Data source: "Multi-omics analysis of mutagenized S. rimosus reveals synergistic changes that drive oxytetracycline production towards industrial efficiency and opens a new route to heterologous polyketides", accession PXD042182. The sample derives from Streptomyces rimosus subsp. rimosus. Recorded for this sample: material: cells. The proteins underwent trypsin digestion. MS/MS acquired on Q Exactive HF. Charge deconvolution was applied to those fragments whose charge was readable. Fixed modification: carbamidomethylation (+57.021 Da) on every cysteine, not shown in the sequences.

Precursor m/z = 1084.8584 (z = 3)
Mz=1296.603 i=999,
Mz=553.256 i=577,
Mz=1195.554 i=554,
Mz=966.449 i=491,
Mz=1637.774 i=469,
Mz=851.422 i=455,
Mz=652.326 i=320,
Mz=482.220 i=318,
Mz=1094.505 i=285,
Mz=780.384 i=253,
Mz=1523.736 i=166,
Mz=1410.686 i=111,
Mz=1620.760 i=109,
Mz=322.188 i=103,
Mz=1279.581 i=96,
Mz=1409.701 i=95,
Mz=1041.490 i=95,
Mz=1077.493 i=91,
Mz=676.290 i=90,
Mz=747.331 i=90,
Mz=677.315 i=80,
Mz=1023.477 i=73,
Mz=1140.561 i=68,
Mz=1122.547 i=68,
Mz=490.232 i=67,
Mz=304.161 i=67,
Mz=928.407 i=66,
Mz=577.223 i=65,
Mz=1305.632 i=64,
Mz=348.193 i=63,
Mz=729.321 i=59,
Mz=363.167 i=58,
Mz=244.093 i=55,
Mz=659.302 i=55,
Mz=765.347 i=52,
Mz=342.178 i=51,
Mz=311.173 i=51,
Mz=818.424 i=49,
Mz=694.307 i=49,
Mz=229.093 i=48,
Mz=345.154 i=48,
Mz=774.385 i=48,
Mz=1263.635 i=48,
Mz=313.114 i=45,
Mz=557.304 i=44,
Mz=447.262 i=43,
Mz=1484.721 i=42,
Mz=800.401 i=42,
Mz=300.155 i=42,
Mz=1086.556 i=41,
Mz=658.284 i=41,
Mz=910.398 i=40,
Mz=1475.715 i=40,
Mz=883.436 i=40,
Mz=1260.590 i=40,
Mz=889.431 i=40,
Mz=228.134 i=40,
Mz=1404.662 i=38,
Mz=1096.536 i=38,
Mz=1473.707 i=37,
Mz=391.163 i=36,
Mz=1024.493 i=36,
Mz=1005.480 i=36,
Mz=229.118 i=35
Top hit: ADGSYTVAYLVFNTINNLTTQDAQVACFR (99%)
Theoretical neutral mass: 3251.5557 Da | Taxon: Streptomyces rimosus | Neutral mass: 3251.553 Da | Stretches of unproven order: A1-G3, S4-V7, F12-I15, N17-L18, F28-R29
Peak labels: int(IN) = 228.134 | int(NN) = 229.093 | b(3) = 244.093 | b(4)-H2O = 313.114 | y(2) = 322.188 | int(INN) = 342.178 | int(FNT-H2O) = 345.154 | int(AYL) = 348.193 | int(FNT) = 363.167 | int(VAYL) = 447.262 | y(3) = 482.220 | y(4) = 553.256 | b(6)-H2O = 577.223 | y(5) = 652.326 | b(7)-H2O = 676.290 | b(7) = 694.307 | b(8)-H2O = 747.331 | b(8) = 765.347 | y(6) = 780.384 | y(7) = 851.422 | b(9)-H2O = 910.398 | b(9) = 928.407 | y(8) = 966.449 | b(10)-H2O = 1023.477 | b(10) = 1041.490 | y(9) = 1094.505 | b(11)-H2O = 1122.547 | b(11) = 1140.561 | y(10) = 1195.554 | y(11)-NH3 = 1279.581 | y(11) = 1296.603 | b(14)-H2O = 1484.721 | y(13) = 1523.736 | y(14)-NH3 = 1620.760 | y(14) = 1637.774